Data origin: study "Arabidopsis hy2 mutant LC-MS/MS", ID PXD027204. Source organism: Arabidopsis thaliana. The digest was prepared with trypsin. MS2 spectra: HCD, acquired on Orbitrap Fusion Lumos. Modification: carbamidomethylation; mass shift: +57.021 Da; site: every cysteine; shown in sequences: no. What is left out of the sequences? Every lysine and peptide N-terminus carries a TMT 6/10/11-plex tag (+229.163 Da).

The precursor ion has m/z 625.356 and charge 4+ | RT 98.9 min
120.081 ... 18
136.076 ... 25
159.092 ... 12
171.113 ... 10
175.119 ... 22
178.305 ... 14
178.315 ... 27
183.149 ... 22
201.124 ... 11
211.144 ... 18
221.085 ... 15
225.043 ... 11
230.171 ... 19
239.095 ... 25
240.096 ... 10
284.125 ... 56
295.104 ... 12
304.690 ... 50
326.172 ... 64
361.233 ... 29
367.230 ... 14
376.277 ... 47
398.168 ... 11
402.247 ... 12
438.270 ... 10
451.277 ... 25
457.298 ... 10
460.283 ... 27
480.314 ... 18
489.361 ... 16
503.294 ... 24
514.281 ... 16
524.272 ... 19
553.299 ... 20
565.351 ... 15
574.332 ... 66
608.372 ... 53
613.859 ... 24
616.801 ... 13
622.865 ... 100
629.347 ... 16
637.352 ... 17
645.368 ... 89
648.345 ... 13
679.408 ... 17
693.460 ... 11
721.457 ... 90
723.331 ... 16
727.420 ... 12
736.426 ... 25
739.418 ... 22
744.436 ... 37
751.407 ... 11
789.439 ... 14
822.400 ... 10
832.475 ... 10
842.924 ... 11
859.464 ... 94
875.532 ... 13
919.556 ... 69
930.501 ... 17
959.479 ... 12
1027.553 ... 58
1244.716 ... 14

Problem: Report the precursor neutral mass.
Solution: The neutral mass is 2497.395 Da, from (m/z − 1.00728) × 4.

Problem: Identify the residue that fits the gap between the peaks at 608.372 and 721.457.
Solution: The gap comes to 113.085. The residue that fits is leucine or isoleucine (L/I), residue mass 113.084.

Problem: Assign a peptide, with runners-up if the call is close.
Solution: HLQLPTPIDINPADVAATLNR
ID confidence: secure
Lower-ranked matches: nothing close

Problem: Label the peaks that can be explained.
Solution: y1 175.119, y3 402.247, y4 503.294, y5 574.332, y6 645.368, y7 744.436, y8 859.464, y9 930.501, y10 1027.553, y10++ 514.281, b1 367.230, b2 480.314, b3 608.372, b3++ 304.690, b4 721.457, b4++ 361.233, b6 919.556, b6++ 460.283, b8++ 565.351, b9 1244.716, b9++ 622.865, b10++ 679.408, b11++ 736.426, b6-H2O++ 451.277, b9-H2O++ 613.859, a4 693.460, internal VA 171.113, internal LP-CO 183.149, internal LP 211.144, internal PAD 284.125, internal PID 326.172, internal NPAD 398.168, internal PTPID 524.272, internal PIDIN 553.299, internal PTPIDI 637.352, intact tag 230.171

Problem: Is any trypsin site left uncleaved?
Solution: Zero missed sites.

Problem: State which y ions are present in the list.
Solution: y1, y3, y4, y5, y6, y7, y8, y9 and y10.

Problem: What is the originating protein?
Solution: (thale cress) hypothetical protein (AT9943_LOCUS13494, A0A7G2EWY9), residues 805 to 825 (not unique: other genes encoding it, 7).